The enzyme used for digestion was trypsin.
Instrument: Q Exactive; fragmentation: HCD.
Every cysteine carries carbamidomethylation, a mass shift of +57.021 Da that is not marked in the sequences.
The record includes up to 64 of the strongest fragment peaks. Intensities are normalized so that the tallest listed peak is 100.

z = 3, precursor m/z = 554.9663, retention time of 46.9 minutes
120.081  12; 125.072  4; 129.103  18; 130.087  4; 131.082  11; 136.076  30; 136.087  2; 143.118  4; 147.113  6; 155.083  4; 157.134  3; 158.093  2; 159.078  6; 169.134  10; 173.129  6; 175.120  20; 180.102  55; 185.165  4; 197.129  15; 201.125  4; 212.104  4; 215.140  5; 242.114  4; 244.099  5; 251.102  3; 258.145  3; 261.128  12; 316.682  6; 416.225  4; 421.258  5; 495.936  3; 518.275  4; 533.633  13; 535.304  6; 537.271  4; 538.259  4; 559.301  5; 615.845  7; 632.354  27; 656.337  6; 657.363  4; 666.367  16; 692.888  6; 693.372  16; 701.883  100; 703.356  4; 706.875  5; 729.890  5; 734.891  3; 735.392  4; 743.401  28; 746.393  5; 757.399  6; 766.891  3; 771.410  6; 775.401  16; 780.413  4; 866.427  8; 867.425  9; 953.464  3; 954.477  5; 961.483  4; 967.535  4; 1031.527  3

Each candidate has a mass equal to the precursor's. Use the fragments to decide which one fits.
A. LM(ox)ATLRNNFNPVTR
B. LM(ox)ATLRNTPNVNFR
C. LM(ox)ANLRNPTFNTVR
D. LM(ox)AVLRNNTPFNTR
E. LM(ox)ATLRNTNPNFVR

Pick E, LM(ox)ATLRNTNPNFVR. Matched b and y ions per candidate: 8 for A, 10 for B, 6 for C, 7 for D and 14 for E.

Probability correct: 0.99
Fragment ions:
| m/z | ion |
|---|---|
| 120.081 | imm F |
| 158.093 | y1-17 |
| 175.120 | y1 |
| 197.129 | b2-64 |
| 212.104 | int(NP) |
| 215.140 | int(TL) |
| 261.128 | b2 |
| 316.682 | y5^2 |
| 421.258 | y3 |
| 518.275 | y4-17 |
| 533.633 | p-64^3 |
| 535.304 | y4 |
| 559.301 | y9^2 |
| 615.845 | y10^2 |
| 632.354 | y5 |
| 657.363 | y11-18^2 |
| 666.367 | y11^2 |
| 692.888 | y12-18^2 |
| 693.372 | y12-17^2 |
| 701.883 | y12^2 |
| 743.401 | y13-64^2 |
| 746.393 | y6 |
| 766.891 | y13-17^2 |
| 775.401 | y13^2 |
| 961.483 | y8 |
| 967.535 | b9-64 |
| 1031.527 | b9 |